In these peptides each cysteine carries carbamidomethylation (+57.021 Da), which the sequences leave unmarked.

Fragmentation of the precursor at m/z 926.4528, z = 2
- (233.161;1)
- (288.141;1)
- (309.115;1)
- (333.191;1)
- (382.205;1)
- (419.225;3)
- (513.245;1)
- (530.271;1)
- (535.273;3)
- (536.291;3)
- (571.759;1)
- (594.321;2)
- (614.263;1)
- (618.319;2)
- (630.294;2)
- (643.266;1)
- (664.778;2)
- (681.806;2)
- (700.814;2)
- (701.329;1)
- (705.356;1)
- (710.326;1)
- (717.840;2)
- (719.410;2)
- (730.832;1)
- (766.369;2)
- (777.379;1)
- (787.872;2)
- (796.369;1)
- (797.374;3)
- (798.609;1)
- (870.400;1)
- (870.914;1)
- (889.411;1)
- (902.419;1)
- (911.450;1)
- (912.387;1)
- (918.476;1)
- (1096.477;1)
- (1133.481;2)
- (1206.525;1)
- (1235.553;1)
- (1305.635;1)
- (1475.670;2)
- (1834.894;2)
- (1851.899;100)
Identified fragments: y7 719.410, y16(2+) 796.369, b4 419.225, b6 +QA 618.319, b7 +S 705.356, b11 1133.481, b15 1475.670, a2 233.161
Proposed sequence: IFASQASGFSDALTGMVK and a sodium ion in place of a proton (+21.982 Da), position not fixed by the fragments, probability 0.40
Neutral mass: 1850.891 Da

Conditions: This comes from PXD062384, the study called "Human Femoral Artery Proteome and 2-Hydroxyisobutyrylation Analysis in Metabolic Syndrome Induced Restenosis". The sample comes from Homo sapiens. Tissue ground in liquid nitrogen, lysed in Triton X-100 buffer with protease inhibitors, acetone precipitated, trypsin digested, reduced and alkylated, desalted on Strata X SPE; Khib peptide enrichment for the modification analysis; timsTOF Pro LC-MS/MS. Proteolytic enzyme: trypsin. MS used: timsTOF Pro. Fragments with a clear isotope pattern were recalculated as singly charged ions.